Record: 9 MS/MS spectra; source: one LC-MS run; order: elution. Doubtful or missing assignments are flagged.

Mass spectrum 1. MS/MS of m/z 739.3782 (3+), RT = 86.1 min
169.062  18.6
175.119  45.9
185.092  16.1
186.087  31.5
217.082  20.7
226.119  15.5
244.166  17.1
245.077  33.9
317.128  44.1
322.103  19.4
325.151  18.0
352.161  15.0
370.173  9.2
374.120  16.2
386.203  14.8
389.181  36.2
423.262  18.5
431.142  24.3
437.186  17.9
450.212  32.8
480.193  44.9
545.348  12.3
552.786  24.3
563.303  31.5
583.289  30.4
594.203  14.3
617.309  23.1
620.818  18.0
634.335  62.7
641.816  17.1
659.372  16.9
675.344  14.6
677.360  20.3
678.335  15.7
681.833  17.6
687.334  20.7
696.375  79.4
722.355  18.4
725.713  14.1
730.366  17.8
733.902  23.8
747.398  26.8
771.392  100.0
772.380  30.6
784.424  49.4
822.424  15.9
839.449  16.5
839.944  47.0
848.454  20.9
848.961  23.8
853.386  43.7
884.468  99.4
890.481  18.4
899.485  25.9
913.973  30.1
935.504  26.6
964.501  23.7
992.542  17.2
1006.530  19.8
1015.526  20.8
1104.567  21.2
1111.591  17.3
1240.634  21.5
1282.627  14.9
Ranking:
- ANTTMQTLIENIHSDEIKR picked at isotope +2	99%
Modified residues: none | Explained intensity: 33% | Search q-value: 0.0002 | Measured neutral mass: 2215.113 Da (M+2 peak)
Peaks accounted for:
169.062  18.6 (b2-NH3)
175.119  45.9 (y1)
185.092  16.1 (none)
186.087  31.5 (b2)
217.082  20.7 (none)
226.119  15.5 (none)
244.166  17.1 (none)
245.077  33.9 (none)
317.128  44.1 (none)
322.103  19.4 (none)
325.151  18.0 (none)
352.161  15.0 (none)
370.173  9.2 (b4-H2O)
374.120  16.2 (none)
386.203  14.8 (none)
389.181  36.2 (none)
423.262  18.5 (none)
431.142  24.3 (none)
437.186  17.9 (none)
450.212  32.8 (none)
480.193  44.9 (none)
545.348  12.3 (y4)
552.786  24.3 (none)
563.303  31.5 (none)
583.289  30.4 (none)
594.203  14.3 (none)
617.309  23.1 (none)
620.818  18.0 (y10^2)
634.335  62.7 (none)
641.816  17.1 (none)
659.372  16.9 (none)
675.344  14.6 (none)
677.360  20.3 (y11^2)
678.335  15.7 (none)
681.833  17.6 (none)
687.334  20.7 (none)
696.375  79.4 (none)
722.355  18.4 (none)
725.713  14.1 (none)
730.366  17.8 (y6-NH3)
733.902  23.8 (y12^2)
747.398  26.8 (y6)
771.392  100.0 (none)
772.380  30.6 (none)
784.424  49.4 (y13^2)
822.424  15.9 (none)
839.449  16.5 (y14-H2O^2)
839.944  47.0 (y14-NH3^2)
848.454  20.9 (y14^2)
848.961  23.8 (y14^2 iso1)
853.386  43.7 (none)
884.468  99.4 (y7)
890.481  18.4 (none)
899.485  25.9 (none)
913.973  30.1 (y15^2)
935.504  26.6 (none)
964.501  23.7 (y16^2)
992.542  17.2 (none)
1006.530  19.8 (none)
1015.526  20.8 (none)
1104.567  21.2 (none)
1111.591  17.3 (y9)
1240.634  21.5 (y10)
1282.627  14.9 (none)

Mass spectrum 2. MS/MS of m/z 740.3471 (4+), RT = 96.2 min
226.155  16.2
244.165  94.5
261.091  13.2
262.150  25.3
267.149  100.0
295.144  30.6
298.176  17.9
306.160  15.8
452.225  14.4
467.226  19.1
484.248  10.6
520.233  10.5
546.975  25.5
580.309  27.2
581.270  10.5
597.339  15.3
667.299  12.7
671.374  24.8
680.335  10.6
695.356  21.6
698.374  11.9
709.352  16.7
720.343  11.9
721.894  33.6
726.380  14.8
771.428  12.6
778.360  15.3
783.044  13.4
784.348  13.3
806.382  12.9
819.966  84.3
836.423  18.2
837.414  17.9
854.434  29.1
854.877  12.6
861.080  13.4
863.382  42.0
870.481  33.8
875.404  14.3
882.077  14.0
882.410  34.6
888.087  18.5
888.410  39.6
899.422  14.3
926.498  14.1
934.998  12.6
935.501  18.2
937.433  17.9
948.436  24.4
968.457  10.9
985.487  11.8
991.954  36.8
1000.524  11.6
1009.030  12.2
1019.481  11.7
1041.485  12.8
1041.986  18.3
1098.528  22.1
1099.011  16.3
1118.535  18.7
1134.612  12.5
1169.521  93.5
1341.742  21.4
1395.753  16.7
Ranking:
- FFEVTHNVSGLSAFNHPNQYFEESR picked at isotope +2	99%
Modified residues: none | Explained intensity: 36% | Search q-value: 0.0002 | Measured neutral mass: 2957.359 Da (M+2 peak)
Peaks accounted for:
226.155  16.2 (none)
244.165  94.5 (none)
261.091  13.2 (none)
262.150  25.3 (y2)
267.149  100.0 (a2)
295.144  30.6 (b2)
298.176  17.9 (none)
306.160  15.8 (none)
452.225  14.4 (int. VTHN)
467.226  19.1 (int. EVTH)
484.248  10.6 (none)
520.233  10.5 (y4)
546.975  25.5 (none)
580.309  27.2 (none)
581.270  10.5 (none)
597.339  15.3 (none)
667.299  12.7 (y5)
671.374  24.8 (none)
680.335  10.6 (none)
695.356  21.6 (none)
698.374  11.9 (none)
709.352  16.7 (none)
720.343  11.9 (none)
721.894  33.6 (none)
726.380  14.8 (none)
771.428  12.6 (none)
778.360  15.3 (y20^3)
783.044  13.4 (none)
784.348  13.3 (y12^2)
806.382  12.9 (none)
819.966  84.3 (none)
836.423  18.2 (none)
837.414  17.9 (none)
854.434  29.1 (none)
854.877  12.6 (y14-NH3^2)
861.080  13.4 (none)
863.382  42.0 (y14^2)
870.481  33.8 (none)
875.404  14.3 (b7)
882.077  14.0 (none)
882.410  34.6 (none)
888.087  18.5 (y23^3)
888.410  39.6 (none)
899.422  14.3 (none)
926.498  14.1 (none)
934.998  12.6 (none)
935.501  18.2 (none)
937.433  17.9 (none)
948.436  24.4 (y16^2)
968.457  10.9 (none)
985.487  11.8 (none)
991.954  36.8 (y17^2)
1000.524  11.6 (none)
1009.030  12.2 (none)
1019.481  11.7 (none)
1041.485  12.8 (y18^2)
1041.986  18.3 (y18^2 iso1)
1098.528  22.1 (none)
1099.011  16.3 (none)
1118.535  18.7 (b10)
1134.612  12.5 (none)
1169.521  93.5 (y9)
1341.742  21.4 (none)
1395.753  16.7 (none)

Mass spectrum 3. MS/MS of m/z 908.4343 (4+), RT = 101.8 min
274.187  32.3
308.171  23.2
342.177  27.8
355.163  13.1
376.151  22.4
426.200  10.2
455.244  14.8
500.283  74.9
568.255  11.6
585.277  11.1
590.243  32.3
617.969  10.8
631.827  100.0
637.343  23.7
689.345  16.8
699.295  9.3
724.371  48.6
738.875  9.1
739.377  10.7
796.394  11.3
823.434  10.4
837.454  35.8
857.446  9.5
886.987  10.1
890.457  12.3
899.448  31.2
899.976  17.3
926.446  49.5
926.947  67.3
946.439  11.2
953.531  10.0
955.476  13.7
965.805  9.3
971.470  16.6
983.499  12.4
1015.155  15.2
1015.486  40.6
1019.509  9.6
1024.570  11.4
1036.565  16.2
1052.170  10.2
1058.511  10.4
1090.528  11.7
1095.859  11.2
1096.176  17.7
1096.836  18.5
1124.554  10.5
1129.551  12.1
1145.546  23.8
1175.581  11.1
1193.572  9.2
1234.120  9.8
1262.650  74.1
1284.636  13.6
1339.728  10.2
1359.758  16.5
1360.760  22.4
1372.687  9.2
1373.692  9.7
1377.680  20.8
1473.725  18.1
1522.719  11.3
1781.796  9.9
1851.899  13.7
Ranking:
- GWVNQMESETGQTSKLPYDVDPEQALSHPEVR picked at isotope +3	50%
- GWVNQMESETGQ(+0.98)TSKLPYDVDPEQALSHPEVR picked at isotope +2	35%
Measured neutral mass: 3629.708 Da (M+3 peak)
Peaks accounted for, taking the likeliest candidate:
274.187  32.3 (y2)
308.171  23.2 (none)
342.177  27.8 (int. VNQ)
355.163  13.1 (int. PEQ)
376.151  22.4 (int. PYD)
426.200  10.2 (int. PEQA)
455.244  14.8 (none)
500.283  74.9 (y4)
568.255  11.6 (b5-NH3)
585.277  11.1 (b5)
590.243  32.3 (int. PYDVD)
617.969  10.8 (y16^3)
631.827  100.0 (y11^2)
637.343  23.7 (y5)
689.345  16.8 (y12^2)
699.295  9.3 (b6-NH3)
724.371  48.6 (y6)
738.875  9.1 (y13^2)
739.377  10.7 (y13^2 iso1)
796.394  11.3 (y14^2)
823.434  10.4 (none)
837.454  35.8 (y7)
857.446  9.5 (none)
886.987  10.1 (none)
890.457  12.3 (none)
899.448  31.2 (y24^3)
899.976  17.3 (none)
926.446  49.5 (y16^2)
926.947  67.3 (y16^2 iso1)
946.439  11.2 (none)
953.531  10.0 (none)
955.476  13.7 (none)
965.805  9.3 (none)
971.470  16.6 (y26^3)
983.499  12.4 (none)
1015.155  15.2 (y27^3)
1015.486  40.6 (y27^3 iso1)
1019.509  9.6 (y9-NH3)
1024.570  11.4 (none)
1036.565  16.2 (y9)
1052.170  10.2 (none)
1058.511  10.4 (none)
1090.528  11.7 (none)
1095.859  11.2 (y29^3)
1096.176  17.7 (none)
1096.836  18.5 (none)
1124.554  10.5 (none)
1129.551  12.1 (none)
1145.546  23.8 (none)
1175.581  11.1 (none)
1193.572  9.2 (none)
1234.120  9.8 (none)
1262.650  74.1 (y11)
1284.636  13.6 (none)
1339.728  10.2 (none)
1359.758  16.5 (none)
1360.760  22.4 (none)
1372.687  9.2 (none)
1373.692  9.7 (none)
1377.680  20.8 (y12)
1473.725  18.1 (none)
1522.719  11.3 (none)
1781.796  9.9 (none)
1851.899  13.7 (y16)

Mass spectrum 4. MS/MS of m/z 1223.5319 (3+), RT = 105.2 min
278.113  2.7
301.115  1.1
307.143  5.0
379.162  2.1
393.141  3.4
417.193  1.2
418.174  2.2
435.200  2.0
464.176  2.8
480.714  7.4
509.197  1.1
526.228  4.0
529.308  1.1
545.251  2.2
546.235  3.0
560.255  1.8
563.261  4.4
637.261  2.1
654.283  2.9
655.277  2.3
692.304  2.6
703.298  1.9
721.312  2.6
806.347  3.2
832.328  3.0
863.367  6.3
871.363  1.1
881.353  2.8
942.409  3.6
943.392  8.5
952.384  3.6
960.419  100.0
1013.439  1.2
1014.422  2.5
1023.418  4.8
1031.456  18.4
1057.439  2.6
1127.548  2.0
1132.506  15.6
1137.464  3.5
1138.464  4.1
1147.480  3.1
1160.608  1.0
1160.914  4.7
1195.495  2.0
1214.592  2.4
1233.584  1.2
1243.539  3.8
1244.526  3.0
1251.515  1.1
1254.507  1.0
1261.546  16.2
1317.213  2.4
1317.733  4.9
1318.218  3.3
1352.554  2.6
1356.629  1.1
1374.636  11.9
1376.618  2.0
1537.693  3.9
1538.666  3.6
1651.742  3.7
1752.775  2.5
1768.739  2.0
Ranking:
- YNDAKEC(+57.02)AANGGTWTEFTNYLETAPGNEQQC(+57.02)K picked at isotope +1	99%
Modified residues: carbamidomethylation on C7 and carbamidomethylation on C31 | Explained intensity: 89% | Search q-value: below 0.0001 | Measured neutral mass: 3667.574 Da (M+1 peak)
Peaks accounted for:
278.113  2.7 (b2)
301.115  1.1 (int. NDA)
307.143  5.0 (y2)
379.162  2.1 (int. TNY)
393.141  3.4 (b3)
417.193  1.2 (y3-H2O)
418.174  2.2 (y3-NH3)
435.200  2.0 (y3)
464.176  2.8 (b4)
480.714  7.4 (y8^2)
509.197  1.1 (none)
526.228  4.0 (int. FTNY)
529.308  1.1 (none)
545.251  2.2 (y4-H2O)
546.235  3.0 (y4-NH3)
560.255  1.8 (none)
563.261  4.4 (y4)
637.261  2.1 (none)
654.283  2.9 (int. PGNEQQ)
655.277  2.3 (none)
692.304  2.6 (y5)
703.298  1.9 (b6-H2O)
721.312  2.6 (b6)
806.347  3.2 (y6)
832.328  3.0 (none)
863.367  6.3 (y7)
871.363  1.1 (none)
881.353  2.8 (b7)
942.409  3.6 (y8-H2O)
943.392  8.5 (y8-NH3)
952.384  3.6 (b8)
960.419  100.0 (y8)
1013.439  1.2 (y9-H2O)
1014.422  2.5 (y9-NH3)
1023.418  4.8 (b9)
1031.456  18.4 (y9)
1057.439  2.6 (b19-NH3^2)
1127.548  2.0 (none)
1132.506  15.6 (y10)
1137.464  3.5 (b10)
1138.464  4.1 (b20-H2O^2)
1147.480  3.1 (b20^2)
1160.608  1.0 (none)
1160.914  4.7 (none)
1195.495  2.0 (b21-NH3^2)
1214.592  2.4 (none)
1233.584  1.2 (none)
1243.539  3.8 (y11-H2O)
1244.526  3.0 (y11-NH3)
1251.515  1.1 (b12)
1254.507  1.0 (none)
1261.546  16.2 (y11)
1317.213  2.4 (none)
1317.733  4.9 (none)
1318.218  3.3 (none)
1352.554  2.6 (b13)
1356.629  1.1 (y12-H2O)
1374.636  11.9 (y12)
1376.618  2.0 (none)
1537.693  3.9 (y13)
1538.666  3.6 (y27^2)
1651.742  3.7 (y14)
1752.775  2.5 (y15)
1768.739  2.0 (b16)

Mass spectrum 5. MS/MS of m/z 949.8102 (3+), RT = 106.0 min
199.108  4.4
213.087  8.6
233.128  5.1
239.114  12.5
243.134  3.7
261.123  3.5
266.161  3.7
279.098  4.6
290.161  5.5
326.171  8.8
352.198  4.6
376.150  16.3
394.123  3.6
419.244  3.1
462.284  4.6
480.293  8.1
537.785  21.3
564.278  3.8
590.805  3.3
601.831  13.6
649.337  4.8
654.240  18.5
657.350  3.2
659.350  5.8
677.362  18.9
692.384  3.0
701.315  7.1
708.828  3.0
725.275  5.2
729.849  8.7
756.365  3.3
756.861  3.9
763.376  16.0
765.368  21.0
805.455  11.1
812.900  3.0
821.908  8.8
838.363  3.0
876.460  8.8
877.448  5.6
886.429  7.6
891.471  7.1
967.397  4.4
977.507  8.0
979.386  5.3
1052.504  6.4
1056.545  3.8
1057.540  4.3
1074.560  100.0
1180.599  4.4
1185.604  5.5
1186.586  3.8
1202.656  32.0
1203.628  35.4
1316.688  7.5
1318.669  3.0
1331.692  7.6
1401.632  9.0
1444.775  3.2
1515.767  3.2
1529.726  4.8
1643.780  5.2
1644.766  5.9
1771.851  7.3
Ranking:
- NTPYAISVPENQGSIANLVC(+57.02)VAAIDTK picked at isotope +2	15%
- NTPYAISVPENQGSIAN(+0.98)LVC(+57.02)VAAIDTK picked at isotope +1	10%
Measured neutral mass: 2846.409 Da (M+2 peak)
Peaks accounted for, taking the likeliest candidate:
199.108  4.4 (none)
213.087  8.6 (none)
233.128  5.1 (none)
239.114  12.5 (none)
243.134  3.7 (none)
261.123  3.5 (none)
266.161  3.7 (none)
279.098  4.6 (none)
290.161  5.5 (none)
326.171  8.8 (none)
352.198  4.6 (none)
376.150  16.3 (none)
394.123  3.6 (none)
419.244  3.1 (none)
462.284  4.6 (none)
480.293  8.1 (none)
537.785  21.3 (none)
564.278  3.8 (none)
590.805  3.3 (none)
601.831  13.6 (none)
649.337  4.8 (none)
654.240  18.5 (none)
657.350  3.2 (none)
659.350  5.8 (none)
677.362  18.9 (none)
692.384  3.0 (none)
701.315  7.1 (none)
708.828  3.0 (none)
725.275  5.2 (none)
729.849  8.7 (none)
756.365  3.3 (none)
756.861  3.9 (none)
763.376  16.0 (none)
765.368  21.0 (none)
805.455  11.1 (none)
812.900  3.0 (none)
821.908  8.8 (none)
838.363  3.0 (none)
876.460  8.8 (none)
877.448  5.6 (y8)
886.429  7.6 (none)
891.471  7.1 (none)
967.397  4.4 (none)
977.507  8.0 (none)
979.386  5.3 (none)
1052.504  6.4 (none)
1056.545  3.8 (none)
1057.540  4.3 (none)
1074.560  100.0 (none)
1180.599  4.4 (none)
1185.604  5.5 (y23^2)
1186.586  3.8 (b11)
1202.656  32.0 (none)
1203.628  35.4 (y11)
1316.688  7.5 (none)
1318.669  3.0 (none)
1331.692  7.6 (none)
1401.632  9.0 (none)
1444.775  3.2 (none)
1515.767  3.2 (none)
1529.726  4.8 (none)
1643.780  5.2 (none)
1644.766  5.9 (none)
1771.851  7.3 (none)

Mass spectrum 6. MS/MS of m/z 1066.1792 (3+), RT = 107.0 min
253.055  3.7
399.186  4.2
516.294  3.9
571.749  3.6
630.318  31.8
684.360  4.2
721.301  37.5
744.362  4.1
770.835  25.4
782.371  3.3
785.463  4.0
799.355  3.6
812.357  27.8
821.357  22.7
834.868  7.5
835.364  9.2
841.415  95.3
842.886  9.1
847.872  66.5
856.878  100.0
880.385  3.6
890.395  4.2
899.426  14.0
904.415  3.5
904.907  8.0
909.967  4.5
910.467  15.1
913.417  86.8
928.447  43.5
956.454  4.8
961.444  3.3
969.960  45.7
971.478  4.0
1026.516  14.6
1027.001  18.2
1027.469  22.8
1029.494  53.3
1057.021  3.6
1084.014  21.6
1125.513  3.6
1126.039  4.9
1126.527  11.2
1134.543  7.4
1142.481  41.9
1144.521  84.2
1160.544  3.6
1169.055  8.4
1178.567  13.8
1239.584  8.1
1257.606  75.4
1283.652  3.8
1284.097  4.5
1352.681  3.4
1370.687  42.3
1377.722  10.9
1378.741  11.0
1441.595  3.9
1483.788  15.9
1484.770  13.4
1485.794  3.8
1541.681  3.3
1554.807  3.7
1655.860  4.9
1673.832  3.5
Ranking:
- FDDGDRIAHDPSDVTAIILDTSPNPGSVDR picked at isotope +1	99%
Modified residues: none | Explained intensity: 79% | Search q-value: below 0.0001 | Measured neutral mass: 3195.516 Da (M+1 peak)
Peaks accounted for:
253.055  3.7 (none)
399.186  4.2 (int. PSDV)
516.294  3.9 (none)
571.749  3.6 (b10^2)
630.318  31.8 (y6)
684.360  4.2 (none)
721.301  37.5 (b13^2)
744.362  4.1 (y7)
770.835  25.4 (b14^2)
782.371  3.3 (none)
785.463  4.0 (none)
799.355  3.6 (none)
812.357  27.8 (b15-H2O^2)
821.357  22.7 (b15^2)
834.868  7.5 (none)
835.364  9.2 (none)
841.415  95.3 (y8)
842.886  9.1 (none)
847.872  66.5 (b16-H2O^2)
856.878  100.0 (b16^2)
880.385  3.6 (none)
890.395  4.2 (b8)
899.426  14.0 (none)
904.415  3.5 (b17-H2O^2)
904.907  8.0 (b17-NH3^2)
909.967  4.5 (none)
910.467  15.1 (none)
913.417  86.8 (b17^2)
928.447  43.5 (y9)
956.454  4.8 (none)
961.444  3.3 (b18-NH3^2)
969.960  45.7 (b18^2)
971.478  4.0 (none)
1026.516  14.6 (none)
1027.001  18.2 (none)
1027.469  22.8 (none)
1029.494  53.3 (y10)
1057.021  3.6 (none)
1084.014  21.6 (b20^2)
1125.513  3.6 (none)
1126.039  4.9 (none)
1126.527  11.2 (none)
1134.543  7.4 (b21^2)
1142.481  41.9 (b10)
1144.521  84.2 (y11)
1160.544  3.6 (none)
1169.055  8.4 (b22-H2O^2)
1178.567  13.8 (none)
1239.584  8.1 (y12-H2O)
1257.606  75.4 (y12)
1283.652  3.8 (none)
1284.097  4.5 (none)
1352.681  3.4 (y13-H2O)
1370.687  42.3 (y13)
1377.722  10.9 (none)
1378.741  11.0 (none)
1441.595  3.9 (b13)
1483.788  15.9 (none)
1484.770  13.4 (none)
1485.794  3.8 (none)
1541.681  3.3 (none)
1554.807  3.7 (y15)
1655.860  4.9 (y16)
1673.832  3.5 (none)

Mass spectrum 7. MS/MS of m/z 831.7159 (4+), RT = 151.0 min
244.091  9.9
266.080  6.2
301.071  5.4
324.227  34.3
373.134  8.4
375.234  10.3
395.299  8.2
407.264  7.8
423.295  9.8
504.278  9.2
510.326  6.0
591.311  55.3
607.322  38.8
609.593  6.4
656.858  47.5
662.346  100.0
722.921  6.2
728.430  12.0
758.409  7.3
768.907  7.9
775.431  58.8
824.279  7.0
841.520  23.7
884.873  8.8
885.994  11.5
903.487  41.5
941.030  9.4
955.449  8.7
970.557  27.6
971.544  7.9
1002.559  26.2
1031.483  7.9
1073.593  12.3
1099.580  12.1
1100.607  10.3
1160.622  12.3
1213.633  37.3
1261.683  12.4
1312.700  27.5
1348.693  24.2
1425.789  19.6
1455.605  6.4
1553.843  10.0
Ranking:
- K(+14.02)GTVTNILEENVLQPLLVSTSAVQLASETVR	80%
Measured neutral mass: 3322.834 Da
Peaks accounted for:
244.091  9.9 (int. EN)
266.080  6.2 (none)
301.071  5.4 (none)
324.227  34.3 (int. PLL)
373.134  8.4 (int. EEN)
375.234  10.3 (y3)
395.299  8.2 (none)
407.264  7.8 (none)
423.295  9.8 (int. PLLV)
504.278  9.2 (y4)
510.326  6.0 (int. PLLVS)
591.311  55.3 (y5)
607.322  38.8 (b11^2)
609.593  6.4 (none)
656.858  47.5 (b12^2)
662.346  100.0 (y6)
722.921  6.2 (none)
728.430  12.0 (b7)
758.409  7.3 (y7-NH3)
768.907  7.9 (b14-NH3^2)
775.431  58.8 (y7)
824.279  7.0 (none)
841.520  23.7 (b8)
884.873  8.8 (none)
885.994  11.5 (y17^2)
903.487  41.5 (y8)
941.030  9.4 (y18-H2O^2)
955.449  8.7 (none)
970.557  27.6 (b9)
971.544  7.9 (none)
1002.559  26.2 (y9)
1031.483  7.9 (none)
1073.593  12.3 (y10)
1099.580  12.1 (b10)
1100.607  10.3 (none)
1160.622  12.3 (y11)
1213.633  37.3 (b11)
1261.683  12.4 (y12)
1312.700  27.5 (b12)
1348.693  24.2 (y13)
1425.789  19.6 (b13)
1455.605  6.4 (none)
1553.843  10.0 (b14)

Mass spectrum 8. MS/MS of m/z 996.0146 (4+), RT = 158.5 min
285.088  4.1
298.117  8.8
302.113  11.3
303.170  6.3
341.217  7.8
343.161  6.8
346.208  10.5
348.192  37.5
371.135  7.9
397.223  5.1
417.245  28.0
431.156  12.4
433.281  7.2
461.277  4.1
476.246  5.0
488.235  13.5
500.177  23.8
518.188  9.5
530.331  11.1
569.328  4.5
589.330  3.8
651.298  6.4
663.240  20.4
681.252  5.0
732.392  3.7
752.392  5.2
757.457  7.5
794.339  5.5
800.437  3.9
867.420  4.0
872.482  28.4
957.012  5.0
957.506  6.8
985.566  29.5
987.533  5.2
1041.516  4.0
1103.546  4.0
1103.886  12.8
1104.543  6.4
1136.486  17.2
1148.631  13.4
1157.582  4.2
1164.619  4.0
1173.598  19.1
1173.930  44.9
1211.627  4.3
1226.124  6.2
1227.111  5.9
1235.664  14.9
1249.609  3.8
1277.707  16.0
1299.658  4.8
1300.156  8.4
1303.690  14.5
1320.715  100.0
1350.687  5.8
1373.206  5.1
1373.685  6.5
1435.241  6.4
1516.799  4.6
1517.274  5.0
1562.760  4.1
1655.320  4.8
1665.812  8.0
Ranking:
- YALLPLWYTLFFHASQDGTPIIRPLWVEYPEDK picked at isotope +2	85%
- YALLPLWYTLFFHASQ(+0.98)DGTPIIRPLWVEYPEDK picked at isotope +1	5%
Modified residues: none | Explained intensity: 28% | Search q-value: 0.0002 | Measured neutral mass: 3980.029 Da (M+2 peak)
Peaks accounted for, taking the likeliest candidate:
285.088  4.1 (none)
298.117  8.8 (none)
302.113  11.3 (none)
303.170  6.3 (none)
341.217  7.8 (none)
343.161  6.8 (none)
346.208  10.5 (none)
348.192  37.5 (b3)
371.135  7.9 (none)
397.223  5.1 (none)
417.245  28.0 (none)
431.156  12.4 (none)
433.281  7.2 (a4)
461.277  4.1 (b4)
476.246  5.0 (none)
488.235  13.5 (y4)
500.177  23.8 (none)
518.188  9.5 (none)
530.331  11.1 (none)
569.328  4.5 (none)
589.330  3.8 (none)
651.298  6.4 (y5)
663.240  20.4 (none)
681.252  5.0 (none)
732.392  3.7 (none)
752.392  5.2 (none)
757.457  7.5 (none)
794.339  5.5 (none)
800.437  3.9 (none)
867.420  4.0 (none)
872.482  28.4 (none)
957.012  5.0 (y16^2)
957.506  6.8 (y16^2 iso1)
985.566  29.5 (none)
987.533  5.2 (none)
1041.516  4.0 (y26^3)
1103.546  4.0 (y27^3)
1103.886  12.8 (y27^3 iso1)
1104.543  6.4 (b19-NH3^2)
1136.486  17.2 (none)
1148.631  13.4 (none)
1157.582  4.2 (y20^2)
1164.619  4.0 (b29^3)
1173.598  19.1 (y29^3)
1173.930  44.9 (y29^3 iso1)
1211.627  4.3 (none)
1226.124  6.2 (y21^2)
1227.111  5.9 (none)
1235.664  14.9 (none)
1249.609  3.8 (none)
1277.707  16.0 (none)
1299.658  4.8 (y22^2)
1300.156  8.4 (y22^2 iso1)
1303.690  14.5 (none)
1320.715  100.0 (none)
1350.687  5.8 (none)
1373.206  5.1 (y23^2)
1373.685  6.5 (none)
1435.241  6.4 (none)
1516.799  4.6 (none)
1517.274  5.0 (none)
1562.760  4.1 (none)
1655.320  4.8 (none)
1665.812  8.0 (none)

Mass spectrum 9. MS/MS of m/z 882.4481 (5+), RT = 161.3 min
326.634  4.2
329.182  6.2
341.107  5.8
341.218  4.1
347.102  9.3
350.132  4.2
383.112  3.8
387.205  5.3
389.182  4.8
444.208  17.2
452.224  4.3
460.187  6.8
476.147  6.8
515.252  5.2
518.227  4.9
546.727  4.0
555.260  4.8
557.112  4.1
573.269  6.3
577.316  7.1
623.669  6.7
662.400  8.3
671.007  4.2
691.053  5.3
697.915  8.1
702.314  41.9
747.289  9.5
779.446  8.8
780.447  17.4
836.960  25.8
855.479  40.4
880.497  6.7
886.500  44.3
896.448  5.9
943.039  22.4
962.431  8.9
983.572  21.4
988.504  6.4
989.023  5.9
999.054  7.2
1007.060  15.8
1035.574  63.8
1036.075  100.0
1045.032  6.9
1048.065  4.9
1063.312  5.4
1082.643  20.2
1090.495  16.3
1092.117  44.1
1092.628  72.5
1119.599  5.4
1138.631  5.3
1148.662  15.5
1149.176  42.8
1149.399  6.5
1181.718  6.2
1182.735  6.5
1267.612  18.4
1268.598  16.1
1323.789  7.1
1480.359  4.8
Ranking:
- ILC(+57.02)GEEPYQENDFADTNIILGQIVDYAAAVVKPHSLFVR picked at isotope +3	40%
- ILC(+57.02)GEEPYQEN(+0.98)DFADTNIILGQIVDYAAAVVKPHSLFVR picked at isotope +2	30%
- ILC(+57.02)GEEPYQENDFADTN(+0.98)IILGQIVDYAAAVVKPHSLFVR picked at isotope +2	25%
Measured neutral mass: 4407.204 Da (M+3 peak)
Peaks accounted for, taking the likeliest candidate:
326.634  4.2 (none)
329.182  6.2 (int. TNI)
341.107  5.8 (none)
341.218  4.1 (int. NII)
347.102  9.3 (int. C(+57.02)GE)
350.132  4.2 (int. DYA)
383.112  3.8 (none)
387.205  5.3 (b3)
389.182  4.8 (int. PYQ)
444.208  17.2 (int. DTNI)
452.224  4.3 (none)
460.187  6.8 (int. LC(+57.02)GE)
476.147  6.8 (int. C(+57.02)GEE)
515.252  5.2 (none)
518.227  4.9 (int. EPYQ)
546.727  4.0 (none)
555.260  4.8 (b5-H2O)
557.112  4.1 (none)
573.269  6.3 (b5)
577.316  7.1 (none)
623.669  6.7 (none)
662.400  8.3 (y12^2)
671.007  4.2 (none)
691.053  5.3 (none)
697.915  8.1 (y13^2)
702.314  41.9 (b6)
747.289  9.5 (int. PYQEND)
779.446  8.8 (y14^2)
780.447  17.4 (none)
836.960  25.8 (y15^2)
855.479  40.4 (y7)
880.497  6.7 (none)
886.500  44.3 (y16^2)
896.448  5.9 (none)
943.039  22.4 (y17^2)
962.431  8.9 (b8)
983.572  21.4 (y8)
988.504  6.4 (none)
989.023  5.9 (none)
999.054  7.2 (none)
1007.060  15.8 (y18^2)
1035.574  63.8 (y19^2)
1036.075  100.0 (y19^2 iso1)
1045.032  6.9 (none)
1048.065  4.9 (none)
1063.312  5.4 (none)
1082.643  20.2 (y9)
1090.495  16.3 (b9)
1092.117  44.1 (y20^2)
1092.628  72.5 (y20^2 iso1)
1119.599  5.4 (none)
1138.631  5.3 (none)
1148.662  15.5 (y21^2)
1149.176  42.8 (none)
1149.399  6.5 (none)
1181.718  6.2 (y10)
1182.735  6.5 (none)
1267.612  18.4 (none)
1268.598  16.1 (none)
1323.789  7.1 (y12)
1480.359  4.8 (none)

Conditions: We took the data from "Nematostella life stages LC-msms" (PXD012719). Sample: Nematostella vectensis. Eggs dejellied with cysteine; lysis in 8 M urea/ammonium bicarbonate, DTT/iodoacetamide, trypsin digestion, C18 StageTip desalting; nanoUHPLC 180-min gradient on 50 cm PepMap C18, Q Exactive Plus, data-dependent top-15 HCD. Proteolytic enzyme: trypsin. Peptide fragmentation: HCD.